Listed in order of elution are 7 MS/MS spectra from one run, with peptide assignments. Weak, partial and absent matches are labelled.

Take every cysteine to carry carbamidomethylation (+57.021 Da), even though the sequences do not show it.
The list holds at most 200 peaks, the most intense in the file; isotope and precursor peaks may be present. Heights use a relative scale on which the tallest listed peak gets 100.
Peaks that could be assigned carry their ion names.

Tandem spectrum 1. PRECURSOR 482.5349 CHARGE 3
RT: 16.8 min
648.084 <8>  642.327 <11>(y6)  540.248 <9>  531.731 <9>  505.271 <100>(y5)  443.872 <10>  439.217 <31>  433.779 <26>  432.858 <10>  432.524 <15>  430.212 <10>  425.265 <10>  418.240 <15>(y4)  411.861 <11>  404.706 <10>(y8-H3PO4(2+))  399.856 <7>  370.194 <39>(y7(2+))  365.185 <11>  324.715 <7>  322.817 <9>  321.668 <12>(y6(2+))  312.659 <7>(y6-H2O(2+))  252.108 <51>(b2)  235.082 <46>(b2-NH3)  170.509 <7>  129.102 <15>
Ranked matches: {"NHNSSS(ph)PHSGVSR": 0.80, "NHNS(ph)SSPHSGVSR": 0.10, "NHNSS(ph)SPHSGVSR": 0.10}
Positional isomers that this scan does not fully resolve.

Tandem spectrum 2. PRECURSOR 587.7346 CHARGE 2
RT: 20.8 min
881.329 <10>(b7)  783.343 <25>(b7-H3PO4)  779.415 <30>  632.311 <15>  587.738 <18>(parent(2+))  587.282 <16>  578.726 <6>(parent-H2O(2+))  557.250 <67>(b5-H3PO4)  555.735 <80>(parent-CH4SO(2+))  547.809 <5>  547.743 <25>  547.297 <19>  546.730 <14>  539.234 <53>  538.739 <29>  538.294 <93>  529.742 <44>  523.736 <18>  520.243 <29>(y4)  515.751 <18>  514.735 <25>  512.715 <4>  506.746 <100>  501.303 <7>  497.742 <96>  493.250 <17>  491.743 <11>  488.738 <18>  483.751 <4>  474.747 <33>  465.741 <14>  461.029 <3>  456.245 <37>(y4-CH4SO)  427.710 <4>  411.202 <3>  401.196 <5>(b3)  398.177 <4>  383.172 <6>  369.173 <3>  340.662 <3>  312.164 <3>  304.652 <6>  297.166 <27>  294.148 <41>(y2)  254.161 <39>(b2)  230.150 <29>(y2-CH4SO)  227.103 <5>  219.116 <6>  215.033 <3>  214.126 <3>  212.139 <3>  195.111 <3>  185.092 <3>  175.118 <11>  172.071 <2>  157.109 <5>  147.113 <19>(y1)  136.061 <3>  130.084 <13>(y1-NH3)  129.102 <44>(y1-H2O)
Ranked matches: {"RPM(ox)SS(ph)PEM(ox)K": 0.75, "RPM(ox)S(ph)SPEM(ox)K": 0.25}
Positional isomers that this scan does not fully resolve.

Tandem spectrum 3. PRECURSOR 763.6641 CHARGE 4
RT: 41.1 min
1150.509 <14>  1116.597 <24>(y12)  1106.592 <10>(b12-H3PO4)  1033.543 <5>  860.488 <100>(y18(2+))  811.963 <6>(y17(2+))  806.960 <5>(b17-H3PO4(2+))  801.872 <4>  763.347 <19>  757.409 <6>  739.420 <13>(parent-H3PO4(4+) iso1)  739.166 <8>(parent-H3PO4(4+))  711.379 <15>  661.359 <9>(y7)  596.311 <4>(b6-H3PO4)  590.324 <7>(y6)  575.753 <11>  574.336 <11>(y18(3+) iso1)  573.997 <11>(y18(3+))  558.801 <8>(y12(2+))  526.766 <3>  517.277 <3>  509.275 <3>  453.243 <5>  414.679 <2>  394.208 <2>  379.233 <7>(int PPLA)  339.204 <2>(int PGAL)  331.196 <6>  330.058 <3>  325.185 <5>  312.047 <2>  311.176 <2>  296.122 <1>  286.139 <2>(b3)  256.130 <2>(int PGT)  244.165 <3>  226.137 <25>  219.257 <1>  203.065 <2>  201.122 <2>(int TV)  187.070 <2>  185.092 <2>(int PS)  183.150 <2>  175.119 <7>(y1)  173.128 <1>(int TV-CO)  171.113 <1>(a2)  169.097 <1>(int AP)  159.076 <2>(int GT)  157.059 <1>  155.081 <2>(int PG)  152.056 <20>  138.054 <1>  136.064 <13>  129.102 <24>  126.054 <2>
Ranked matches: {"TPSRT(ph)APGALTAKPPLAPKPGTTVASGVTAR": 0.30, "T(ph)PSRTAPGALTAKPPLAPKPGTTVASGVTAR": 0.25, "TPSRTAPGALT(ph)AKPPLAPKPGTTVASGVTAR": 0.25, "TPS(ph)RTAPGALTAKPPLAPKPGTTVASGVTAR": 0.10}
Positional isomers that this scan does not fully resolve.

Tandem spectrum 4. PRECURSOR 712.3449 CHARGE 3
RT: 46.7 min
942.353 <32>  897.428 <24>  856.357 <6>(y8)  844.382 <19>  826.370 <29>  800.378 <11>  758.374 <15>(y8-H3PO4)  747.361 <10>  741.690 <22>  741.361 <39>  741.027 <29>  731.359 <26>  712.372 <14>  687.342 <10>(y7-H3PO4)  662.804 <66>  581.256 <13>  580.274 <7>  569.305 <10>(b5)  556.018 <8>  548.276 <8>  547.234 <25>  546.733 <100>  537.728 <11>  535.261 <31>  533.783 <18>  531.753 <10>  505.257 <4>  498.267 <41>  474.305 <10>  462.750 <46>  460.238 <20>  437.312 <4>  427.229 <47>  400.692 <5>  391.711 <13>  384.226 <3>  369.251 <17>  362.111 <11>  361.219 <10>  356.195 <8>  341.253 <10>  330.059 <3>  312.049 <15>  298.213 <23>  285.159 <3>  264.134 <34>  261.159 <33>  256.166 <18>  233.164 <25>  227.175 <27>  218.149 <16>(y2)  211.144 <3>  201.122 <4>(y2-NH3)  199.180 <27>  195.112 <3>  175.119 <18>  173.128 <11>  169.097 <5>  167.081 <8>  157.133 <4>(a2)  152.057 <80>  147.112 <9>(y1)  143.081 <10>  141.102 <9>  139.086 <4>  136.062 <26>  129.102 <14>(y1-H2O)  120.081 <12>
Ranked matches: {"LAQQQAAAAAAAAAAASQQGS(ph)AK": 0.30, "LAQQQAAAAAAAAAAAS(ph)QQGSAK": 0.25}
Positional isomers that this scan does not fully resolve.

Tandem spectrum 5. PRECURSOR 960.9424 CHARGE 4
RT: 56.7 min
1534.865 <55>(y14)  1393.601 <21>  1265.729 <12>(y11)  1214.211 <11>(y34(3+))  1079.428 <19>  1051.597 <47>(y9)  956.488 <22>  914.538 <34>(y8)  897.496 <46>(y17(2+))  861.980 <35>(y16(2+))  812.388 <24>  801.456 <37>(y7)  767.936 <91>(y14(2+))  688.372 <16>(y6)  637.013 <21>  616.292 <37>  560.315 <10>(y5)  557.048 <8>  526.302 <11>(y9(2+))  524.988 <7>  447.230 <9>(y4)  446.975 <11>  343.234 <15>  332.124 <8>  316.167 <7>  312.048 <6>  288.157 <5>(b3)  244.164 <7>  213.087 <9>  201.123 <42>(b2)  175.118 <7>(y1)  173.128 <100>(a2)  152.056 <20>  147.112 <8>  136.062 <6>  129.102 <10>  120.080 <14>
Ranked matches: {"TVSSDGCST(ph)PSREEGGCSLASTPATTLHLLQLSGQR": 0.35, "TVSSDGCS(ph)TPSREEGGCSLASTPATTLHLLQLSGQR": 0.15, "TVSSDGCSTPS(ph)REEGGCSLASTPATTLHLLQLSGQR": 0.15, "TVSS(ph)DGCSTPSREEGGCSLASTPATTLHLLQLSGQR": 0.15}
Positional isomers that this scan does not fully resolve.

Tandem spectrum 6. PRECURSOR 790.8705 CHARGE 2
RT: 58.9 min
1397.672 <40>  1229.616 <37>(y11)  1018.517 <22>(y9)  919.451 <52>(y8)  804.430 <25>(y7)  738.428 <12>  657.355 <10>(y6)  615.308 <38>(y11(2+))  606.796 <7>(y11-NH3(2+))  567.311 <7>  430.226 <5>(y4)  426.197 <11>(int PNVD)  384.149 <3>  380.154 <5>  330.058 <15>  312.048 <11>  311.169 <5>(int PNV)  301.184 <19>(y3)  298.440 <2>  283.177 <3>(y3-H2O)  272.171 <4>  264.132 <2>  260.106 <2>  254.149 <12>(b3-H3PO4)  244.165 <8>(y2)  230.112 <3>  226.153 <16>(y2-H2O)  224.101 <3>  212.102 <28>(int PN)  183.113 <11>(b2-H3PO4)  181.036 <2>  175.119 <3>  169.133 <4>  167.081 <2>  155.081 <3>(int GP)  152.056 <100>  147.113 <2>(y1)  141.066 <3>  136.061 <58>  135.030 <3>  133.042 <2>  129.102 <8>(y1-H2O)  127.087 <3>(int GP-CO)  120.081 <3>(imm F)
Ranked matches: {"IS(ph)APNVDFNLEGPK": 0.99}

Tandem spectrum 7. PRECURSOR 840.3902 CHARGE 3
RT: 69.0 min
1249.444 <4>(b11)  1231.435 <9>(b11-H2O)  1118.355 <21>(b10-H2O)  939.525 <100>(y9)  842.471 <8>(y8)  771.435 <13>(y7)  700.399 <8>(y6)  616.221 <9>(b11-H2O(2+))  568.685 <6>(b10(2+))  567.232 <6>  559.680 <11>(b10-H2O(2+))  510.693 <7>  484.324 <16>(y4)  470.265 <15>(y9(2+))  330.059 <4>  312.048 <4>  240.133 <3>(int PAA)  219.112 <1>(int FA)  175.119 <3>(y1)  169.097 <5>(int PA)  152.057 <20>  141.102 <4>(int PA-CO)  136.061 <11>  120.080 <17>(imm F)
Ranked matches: {"RGS(ph)SGS(ph)VDETLFALPAASEPVIR": 0.30, "RGSS(ph)GS(ph)VDETLFALPAASEPVIR": 0.30, "RGS(ph)S(ph)GSVDETLFALPAASEPVIR": 0.25}
Positional isomers that this scan does not fully resolve.

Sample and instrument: Organism(s): Homo sapiens. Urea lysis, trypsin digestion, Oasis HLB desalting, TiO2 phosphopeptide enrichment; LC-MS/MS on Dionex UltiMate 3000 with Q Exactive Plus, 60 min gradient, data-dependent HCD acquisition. Sample details: material: cancer cell line. Proteolysis was carried out with trypsin. Instrument for these spectra: Q Exactive Plus.